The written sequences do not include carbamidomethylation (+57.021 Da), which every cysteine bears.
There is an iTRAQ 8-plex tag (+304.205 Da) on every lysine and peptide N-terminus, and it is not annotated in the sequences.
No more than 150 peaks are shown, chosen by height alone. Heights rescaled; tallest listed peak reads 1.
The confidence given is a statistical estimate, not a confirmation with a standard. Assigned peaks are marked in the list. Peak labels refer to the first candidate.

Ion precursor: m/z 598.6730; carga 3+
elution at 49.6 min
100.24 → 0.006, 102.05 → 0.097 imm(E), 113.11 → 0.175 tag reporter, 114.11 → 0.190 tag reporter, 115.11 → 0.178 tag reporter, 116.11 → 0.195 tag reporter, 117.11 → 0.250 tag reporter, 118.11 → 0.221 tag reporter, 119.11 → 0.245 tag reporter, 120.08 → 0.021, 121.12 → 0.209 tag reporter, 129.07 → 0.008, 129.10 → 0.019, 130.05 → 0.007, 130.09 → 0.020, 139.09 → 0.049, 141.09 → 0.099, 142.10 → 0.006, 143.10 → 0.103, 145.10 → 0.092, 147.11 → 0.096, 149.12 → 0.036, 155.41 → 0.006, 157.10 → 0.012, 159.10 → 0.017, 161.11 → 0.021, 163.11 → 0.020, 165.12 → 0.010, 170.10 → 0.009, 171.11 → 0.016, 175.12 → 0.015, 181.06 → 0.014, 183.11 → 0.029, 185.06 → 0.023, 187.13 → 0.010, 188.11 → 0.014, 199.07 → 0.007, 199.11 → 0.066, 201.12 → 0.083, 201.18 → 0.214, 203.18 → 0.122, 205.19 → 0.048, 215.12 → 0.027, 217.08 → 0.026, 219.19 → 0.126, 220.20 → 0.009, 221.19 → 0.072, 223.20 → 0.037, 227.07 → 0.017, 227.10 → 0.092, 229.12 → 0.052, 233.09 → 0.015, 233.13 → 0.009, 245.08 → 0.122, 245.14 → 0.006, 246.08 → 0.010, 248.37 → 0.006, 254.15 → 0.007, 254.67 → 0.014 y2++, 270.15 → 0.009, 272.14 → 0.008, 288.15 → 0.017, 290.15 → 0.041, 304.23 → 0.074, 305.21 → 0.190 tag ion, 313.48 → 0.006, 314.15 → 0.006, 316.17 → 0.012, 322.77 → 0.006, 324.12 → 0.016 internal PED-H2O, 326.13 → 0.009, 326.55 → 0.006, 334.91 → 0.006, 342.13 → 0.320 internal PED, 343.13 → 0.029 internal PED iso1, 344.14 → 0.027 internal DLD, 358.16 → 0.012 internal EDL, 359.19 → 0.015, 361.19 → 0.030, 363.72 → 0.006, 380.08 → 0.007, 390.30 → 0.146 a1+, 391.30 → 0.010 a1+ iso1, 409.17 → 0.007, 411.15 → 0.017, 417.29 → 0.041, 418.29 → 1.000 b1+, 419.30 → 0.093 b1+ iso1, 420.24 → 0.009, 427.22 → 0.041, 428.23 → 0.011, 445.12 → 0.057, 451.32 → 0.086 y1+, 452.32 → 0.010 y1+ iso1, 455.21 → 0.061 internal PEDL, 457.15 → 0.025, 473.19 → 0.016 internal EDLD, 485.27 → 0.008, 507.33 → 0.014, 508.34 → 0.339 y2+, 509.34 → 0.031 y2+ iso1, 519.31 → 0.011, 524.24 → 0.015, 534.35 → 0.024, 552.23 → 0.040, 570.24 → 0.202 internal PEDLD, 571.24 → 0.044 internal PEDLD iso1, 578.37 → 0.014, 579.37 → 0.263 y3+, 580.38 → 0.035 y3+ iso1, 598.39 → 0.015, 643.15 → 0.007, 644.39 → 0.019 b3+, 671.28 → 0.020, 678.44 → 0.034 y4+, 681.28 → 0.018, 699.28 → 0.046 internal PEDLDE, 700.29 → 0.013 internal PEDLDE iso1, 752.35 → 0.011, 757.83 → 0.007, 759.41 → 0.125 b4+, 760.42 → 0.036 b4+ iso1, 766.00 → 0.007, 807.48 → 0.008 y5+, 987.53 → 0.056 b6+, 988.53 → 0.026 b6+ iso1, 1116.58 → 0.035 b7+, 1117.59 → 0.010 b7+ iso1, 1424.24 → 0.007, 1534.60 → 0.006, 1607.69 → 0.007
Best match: IPEDLDEVAGK
Estimated confidence: near certain
Could also be: nothing close
Molecular formula: C65[13C]14H132N18[15N]2O26; Calculated mass: 1793.0032 Da; Mass error: -3.4 ppm; Share of listed intensity explained: 66%; Bonds covered: 8 of 10; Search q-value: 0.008; From protein: MORC family CW-type zinc finger 3 (Morc3, A0A096MIX0)

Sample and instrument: Organism of origin: Rattus rattus. Conditions of this sample: material: INS-1E insulinoma cells; strain: INS-1E. The digestion used trypsin. Spectra were acquired by HCD fragmentation; the instrument was LTQ Orbitrap Velos.